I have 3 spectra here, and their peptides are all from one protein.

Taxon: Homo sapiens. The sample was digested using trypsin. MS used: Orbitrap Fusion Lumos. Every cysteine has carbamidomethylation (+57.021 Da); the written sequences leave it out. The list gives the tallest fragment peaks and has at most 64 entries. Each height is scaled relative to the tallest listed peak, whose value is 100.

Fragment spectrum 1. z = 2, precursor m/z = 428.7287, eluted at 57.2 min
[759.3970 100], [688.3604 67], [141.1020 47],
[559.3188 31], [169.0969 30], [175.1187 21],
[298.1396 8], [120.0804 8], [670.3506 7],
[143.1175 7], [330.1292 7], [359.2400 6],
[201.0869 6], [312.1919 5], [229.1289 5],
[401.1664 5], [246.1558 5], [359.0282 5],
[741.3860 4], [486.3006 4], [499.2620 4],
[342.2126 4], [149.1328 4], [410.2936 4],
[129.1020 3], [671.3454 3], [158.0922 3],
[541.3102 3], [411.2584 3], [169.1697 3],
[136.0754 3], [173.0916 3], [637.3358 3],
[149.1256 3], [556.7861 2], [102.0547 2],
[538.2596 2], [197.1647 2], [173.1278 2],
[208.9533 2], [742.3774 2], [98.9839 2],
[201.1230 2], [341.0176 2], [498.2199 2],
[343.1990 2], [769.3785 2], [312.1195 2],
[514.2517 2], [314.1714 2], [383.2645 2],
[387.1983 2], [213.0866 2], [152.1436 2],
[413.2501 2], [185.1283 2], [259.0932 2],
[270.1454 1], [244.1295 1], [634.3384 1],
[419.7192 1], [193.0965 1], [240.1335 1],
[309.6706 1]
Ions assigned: [(175.1187, "y1 +R"), (246.1558, "y2 +A"), (359.2400, "y3 +L"), (559.3188, "y5 +EA"), (688.3604, "y6 +E"), (759.3970, "y7 +A"), (169.0969, "b2 +PA"), (298.1396, "b3 +E"), (498.2199, "b5 +EA"), (158.0922, "y1-NH3"), (229.1289, "y2-NH3"), (342.2126, "y3-NH3"), (413.2501, "y4-NH3"), (541.3102, "y5-H2O"), (670.3506, "y6-H2O"), (741.3860, "y7-H2O"), (742.3774, "y7-NH3"), (141.1020, "a2"), (270.1454, "a3"), (419.7192, "parent-H2O^2"), (173.0916, "int. AE-CO"), (185.1283, "int. AL"), (201.0869, "int. AE"), (259.0932, "int. EE"), (312.1195, "int. AEE-H2O"), (314.1714, "int. EAL"), (330.1292, "int. AEE"), (401.1664, "int. AEEA"), (102.0547, "immonium E")]
Rank 1: PAEEALAR
Confidence: almost certain

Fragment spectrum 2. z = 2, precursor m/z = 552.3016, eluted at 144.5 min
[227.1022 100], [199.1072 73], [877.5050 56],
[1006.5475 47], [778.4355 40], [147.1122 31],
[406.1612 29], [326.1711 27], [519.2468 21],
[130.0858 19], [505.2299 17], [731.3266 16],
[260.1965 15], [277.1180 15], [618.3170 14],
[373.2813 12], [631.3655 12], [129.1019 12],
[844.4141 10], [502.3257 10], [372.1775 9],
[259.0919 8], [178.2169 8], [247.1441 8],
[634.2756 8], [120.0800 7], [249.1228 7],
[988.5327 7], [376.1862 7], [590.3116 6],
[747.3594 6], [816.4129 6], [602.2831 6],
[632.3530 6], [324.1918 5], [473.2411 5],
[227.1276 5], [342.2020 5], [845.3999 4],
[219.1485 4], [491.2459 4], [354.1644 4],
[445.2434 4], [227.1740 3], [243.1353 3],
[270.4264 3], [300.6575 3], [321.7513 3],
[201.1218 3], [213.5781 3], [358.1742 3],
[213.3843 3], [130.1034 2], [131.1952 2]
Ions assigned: [(147.1122, "y1 +K"), (260.1965, "y2 +I"), (373.2813, "y3 +L"), (502.3257, "y4 +E"), (631.3655, "y5 +E"), (778.4355, "y6 +F"), (877.5050, "y7 +V"), (1006.5475, "y8 +E"), (227.1022, "b2 +PE"), (326.1711, "b3 +V"), (473.2411, "b4 +F"), (602.2831, "b5 +E"), (731.3266, "b6 +E"), (844.4141, "b7 +L"), (129.1019, "y1-H2O"), (130.0858, "y1-NH3"), (988.5327, "y8-H2O"), (199.1072, "a2"), (445.2434, "a4"), (816.4129, "a7"), (219.1485, "int. VF-CO"), (227.1740, "int. LI"), (243.1353, "int. EL"), (247.1441, "int. VF"), (249.1228, "int. FE-CO"), (259.0919, "int. EE"), (277.1180, "int. FE"), (354.1644, "int. EEL-H2O"), (358.1742, "int. EVF-H2O"), (372.1775, "int. EEL"), (376.1862, "int. EVF"), (406.1612, "int. FEE"), (505.2299, "int. EVFE"), (519.2468, "int. FEEL"), (120.0800, "immonium F"), (130.1034, "y1-H2O+i")]
Rank 1: PEVFEELIK
Confidence: almost certain

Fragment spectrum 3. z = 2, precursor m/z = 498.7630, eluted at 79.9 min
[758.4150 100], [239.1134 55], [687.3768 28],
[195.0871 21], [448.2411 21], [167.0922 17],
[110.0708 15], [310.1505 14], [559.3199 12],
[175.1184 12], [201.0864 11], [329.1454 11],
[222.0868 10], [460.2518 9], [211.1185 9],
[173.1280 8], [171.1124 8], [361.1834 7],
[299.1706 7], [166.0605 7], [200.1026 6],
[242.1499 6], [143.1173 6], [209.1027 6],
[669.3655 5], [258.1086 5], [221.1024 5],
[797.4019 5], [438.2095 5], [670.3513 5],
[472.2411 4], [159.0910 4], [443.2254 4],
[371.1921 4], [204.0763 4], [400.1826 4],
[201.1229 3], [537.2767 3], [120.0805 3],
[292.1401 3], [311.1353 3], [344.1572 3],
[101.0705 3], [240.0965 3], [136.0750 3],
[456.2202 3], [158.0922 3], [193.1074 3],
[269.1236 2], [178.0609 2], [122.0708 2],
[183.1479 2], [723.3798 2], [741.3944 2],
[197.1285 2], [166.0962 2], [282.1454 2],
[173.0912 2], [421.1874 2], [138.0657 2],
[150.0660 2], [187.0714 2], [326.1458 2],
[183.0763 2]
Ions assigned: [(175.1184, "y1 +R"), (361.1834, "y3 +GE"), (460.2518, "y4 +V"), (559.3199, "y5 +V"), (687.3768, "y6 +Q"), (758.4150, "y7 +A"), (448.2411, "y8^2 +H"), (239.1134, "b2 +TH"), (310.1505, "b3 +A"), (438.2095, "b4 +Q"), (537.2767, "b5 +V"), (158.0922, "y1-NH3"), (344.1572, "y3-NH3"), (443.2254, "y4-NH3"), (669.3655, "y6-H2O"), (670.3513, "y6-NH3"), (741.3944, "y7-NH3"), (221.1024, "b2-H2O"), (292.1401, "b3-H2O"), (421.1874, "b4-NH3"), (211.1185, "a2"), (187.0714, "int. GE"), (200.1026, "int. AQ"), (209.1027, "int. HA"), (299.1706, "int. AQV"), (101.0705, "immonium Q"), (110.0708, "immonium H")]
Rank 1: THAQVVGER
Confidence: almost certain

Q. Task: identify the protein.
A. Retinol-binding protein 3 (RBP3, P10745).

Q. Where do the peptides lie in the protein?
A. PEVFEELIK (1022-1030), THAQVVGER (1124-1132), PAEEALAR (1218-1225).

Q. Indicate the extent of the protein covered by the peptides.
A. The peptides cover 26 of the 1247 residues, i.e. 2%.